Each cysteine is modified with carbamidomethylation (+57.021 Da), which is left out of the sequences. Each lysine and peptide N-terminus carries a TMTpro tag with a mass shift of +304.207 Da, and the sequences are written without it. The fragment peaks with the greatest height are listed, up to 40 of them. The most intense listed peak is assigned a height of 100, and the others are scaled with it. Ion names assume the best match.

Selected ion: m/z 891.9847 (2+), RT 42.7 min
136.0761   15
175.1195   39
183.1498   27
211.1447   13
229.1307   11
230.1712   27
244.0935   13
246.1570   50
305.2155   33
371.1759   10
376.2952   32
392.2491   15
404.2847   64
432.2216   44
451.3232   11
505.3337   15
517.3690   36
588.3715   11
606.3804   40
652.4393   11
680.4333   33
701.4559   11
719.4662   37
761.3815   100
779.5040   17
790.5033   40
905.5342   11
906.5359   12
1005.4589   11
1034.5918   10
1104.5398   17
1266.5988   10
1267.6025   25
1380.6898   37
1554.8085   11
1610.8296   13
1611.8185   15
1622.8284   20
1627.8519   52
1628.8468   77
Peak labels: [(136.0761, "Imm-Y"), (175.1195, "y1"), (229.1307, "y2-NH3"), (244.0935, "int(QD)"), (246.1570, "y2"), (305.2155, "cleaved tag"), (404.2847, "b1"), (432.2216, "y4"), (517.3690, "b2"), (652.4393, "a3"), (680.4333, "b3"), (761.3815, "y7"), (779.5040, "b4"), (1266.5988, "y11")]
Plausible peptides:
  VLYVQDSLEGEAR, very strong, 99%
Calculated monoisotopic mass: 1781.9484 Da; Mass error: +3.6 ppm; Intensity explained: 44%; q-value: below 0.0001; Protein: Prolyl endopeptidase (Prep, Q9QUR6); Organism: Mus musculus; Precursor neutral mass: 1781.955 Da

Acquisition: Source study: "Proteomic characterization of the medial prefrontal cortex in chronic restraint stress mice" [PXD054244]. Source organism: Mus musculus. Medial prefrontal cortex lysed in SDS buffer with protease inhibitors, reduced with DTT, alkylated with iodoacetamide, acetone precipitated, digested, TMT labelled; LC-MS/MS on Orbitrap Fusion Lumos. Experimental condition: material: medial prefrontal cortex. Protease used: trypsin. Note that the instrument was Orbitrap Fusion Lumos.